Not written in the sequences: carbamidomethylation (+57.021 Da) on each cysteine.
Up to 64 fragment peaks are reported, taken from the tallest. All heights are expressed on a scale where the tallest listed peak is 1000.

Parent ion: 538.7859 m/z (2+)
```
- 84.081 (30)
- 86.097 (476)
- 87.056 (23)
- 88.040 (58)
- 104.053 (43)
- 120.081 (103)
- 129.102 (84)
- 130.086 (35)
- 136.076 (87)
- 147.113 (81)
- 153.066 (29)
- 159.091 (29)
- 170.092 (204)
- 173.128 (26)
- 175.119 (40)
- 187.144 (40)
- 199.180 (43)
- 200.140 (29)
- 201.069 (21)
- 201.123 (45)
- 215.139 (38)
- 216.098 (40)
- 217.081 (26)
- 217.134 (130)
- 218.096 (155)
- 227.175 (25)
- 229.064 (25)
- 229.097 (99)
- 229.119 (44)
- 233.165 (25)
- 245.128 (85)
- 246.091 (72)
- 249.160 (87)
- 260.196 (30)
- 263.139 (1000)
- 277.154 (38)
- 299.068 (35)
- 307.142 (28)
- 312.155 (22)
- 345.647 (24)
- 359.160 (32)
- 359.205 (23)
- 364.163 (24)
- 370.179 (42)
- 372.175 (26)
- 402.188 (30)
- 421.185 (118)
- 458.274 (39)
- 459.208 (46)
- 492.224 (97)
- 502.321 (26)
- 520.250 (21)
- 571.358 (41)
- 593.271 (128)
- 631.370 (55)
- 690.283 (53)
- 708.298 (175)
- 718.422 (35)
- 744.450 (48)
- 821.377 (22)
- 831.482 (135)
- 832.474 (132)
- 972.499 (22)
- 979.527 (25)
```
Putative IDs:
#1 NMSIEEILK (confident, 99%)
Mods: none | Calculated mass: 1075.5583 Da | Precursor error: -1.0 ppm | Share of listed intensity explained: 28% | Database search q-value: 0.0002 | Taxon: Psylliodes chrysocephalus | Measured neutral mass: 1075.557 Da | Residues the ladder does not order: N1-M2, E6-I7
Peak annotations: imm(L/I) = 86.097, a2 = 218.096, y7 = 831.482, y1-H2O = 129.102, y1 = 147.113, b2 = 246.091, y5 = 631.370, y6 = 744.450, internal SIEE = 459.208, imm(M) = 104.053, y1-NH3 = 130.086, y2 = 260.196, imm(K-NH3) = 84.081, y4 = 502.321, internal IEE = 372.175, b2-NH3 = 229.064, a1 = 87.056

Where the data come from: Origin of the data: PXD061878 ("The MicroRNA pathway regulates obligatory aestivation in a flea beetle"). Sample: Psylliodes chrysocephalus. Cleaved with trypsin. Peptides were fragmented with HCD and the spectra were recorded on Q Exactive.